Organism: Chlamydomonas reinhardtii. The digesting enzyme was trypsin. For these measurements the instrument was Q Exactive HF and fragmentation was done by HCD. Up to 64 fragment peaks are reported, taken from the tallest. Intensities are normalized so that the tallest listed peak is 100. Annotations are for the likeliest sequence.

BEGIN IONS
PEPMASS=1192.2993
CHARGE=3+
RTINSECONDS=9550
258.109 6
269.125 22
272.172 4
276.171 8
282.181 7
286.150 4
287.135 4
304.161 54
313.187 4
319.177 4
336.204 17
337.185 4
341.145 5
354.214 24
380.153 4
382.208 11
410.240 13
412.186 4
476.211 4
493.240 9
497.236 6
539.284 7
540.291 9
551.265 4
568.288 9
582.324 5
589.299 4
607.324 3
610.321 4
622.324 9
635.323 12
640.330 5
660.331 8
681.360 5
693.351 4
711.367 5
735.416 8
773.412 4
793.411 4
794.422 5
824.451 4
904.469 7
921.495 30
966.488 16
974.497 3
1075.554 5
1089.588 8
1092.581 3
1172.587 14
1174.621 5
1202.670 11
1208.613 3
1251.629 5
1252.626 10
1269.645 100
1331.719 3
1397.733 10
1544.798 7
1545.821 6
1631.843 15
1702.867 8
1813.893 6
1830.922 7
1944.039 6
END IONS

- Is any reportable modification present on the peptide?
  No.

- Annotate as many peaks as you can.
  304.161: y2 +ER | 476.211: y4 +GD | 589.299: y5 +L | 660.331: y6 +A | 773.412: y7 +I | 974.497: y9 +SN | 1075.554: y10 +T | 1172.587: y11 +P | 1269.645: y12 +P | 635.323: y12++ | 1397.733: y13 +K | 1544.798: y14 +F | 1702.867: y16 +AS | 1830.922: y17 +Q | 354.214: b3 +KPQ | 622.324: b6 +PGN | 735.416: b7 +L | 921.495: b8 +W | 1089.588: b10 +PA | 1202.670: b11 +L | 1631.843: b15 | 1944.039: b18 +IQA | 286.150: y2-H2O | 287.135: y2-NH3 | 1251.629: y12-H2O | 1252.626: y12-NH3 | 1813.893: y17-NH3 | 336.204: b3-H2O | 337.185: b3-NH3 | 904.469: b8-NH3 | 258.109: int(QE) | 269.125: int(PGN) | 276.171: int(FK) | 282.181: int(PAL) | 313.187: int(ALQ) | 382.208: int(PGNL) | 410.240: int(PALQ) | 497.236: int(PPTSN) | 539.284: int(PALQE) | 568.288: int(PGNLW) | 607.324: int(PQPGNL) | 610.321: int(PPTSNI) | 640.330: int(PALQET)

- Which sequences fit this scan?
  KPQPGNLWPALQETAIQASFKPPTSNIALGDER
Match confidence: confident, 99%

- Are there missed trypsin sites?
  No missed sites.

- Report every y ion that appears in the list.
  y2, y4, y5, y6, y7, y9, y10, y11, y12, y13, y14, y16 and y17.